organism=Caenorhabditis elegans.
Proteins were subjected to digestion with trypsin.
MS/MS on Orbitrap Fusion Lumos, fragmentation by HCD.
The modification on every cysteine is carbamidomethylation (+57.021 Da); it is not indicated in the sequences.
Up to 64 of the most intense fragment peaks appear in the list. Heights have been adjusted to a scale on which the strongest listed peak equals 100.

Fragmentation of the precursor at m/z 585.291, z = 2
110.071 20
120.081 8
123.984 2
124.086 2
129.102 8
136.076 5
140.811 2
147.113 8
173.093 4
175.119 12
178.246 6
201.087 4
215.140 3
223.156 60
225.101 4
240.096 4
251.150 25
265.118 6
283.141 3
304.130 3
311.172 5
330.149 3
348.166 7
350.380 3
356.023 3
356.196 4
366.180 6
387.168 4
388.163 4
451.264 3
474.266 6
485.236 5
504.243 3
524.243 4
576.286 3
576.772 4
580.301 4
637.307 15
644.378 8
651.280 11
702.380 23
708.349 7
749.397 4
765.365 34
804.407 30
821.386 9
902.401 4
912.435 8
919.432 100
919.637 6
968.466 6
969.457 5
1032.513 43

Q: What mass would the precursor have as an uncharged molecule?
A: The neutral mass is 1168.567 Da, from (m/z − 1.00728) × 2.

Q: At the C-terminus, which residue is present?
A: It is arginine (R).

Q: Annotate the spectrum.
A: 175.119 = y1 +R, 474.266 = y4 +GLE, 644.378 = y6 +GL, 804.407 = y7 +C, 919.432 = y8 +D, 1032.513 = y9 +I, 251.150 = b2 +HI, 366.180 = b3 +D, 902.401 = y8-NH3, 348.166 = b3-H2O, 223.156 = a2, 576.286 = prec-H2O(2+), 576.772 = prec-NH3(2+), 388.163 = int(CGLG), 110.071 = H immonium

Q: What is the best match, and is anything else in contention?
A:
1. HIDCGLGLER, probability 0.99

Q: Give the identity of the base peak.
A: Identity of m/z 919.432: y8 - the last 8 residues (DCGLGLER), charge 1+.

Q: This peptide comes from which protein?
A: Alanine--tRNA ligase, cytoplasmic (aars-2, O01541), residues 237 to 246.

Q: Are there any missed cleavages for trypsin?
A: None.

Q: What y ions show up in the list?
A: y1, y4, y6, y7, y8 and y9.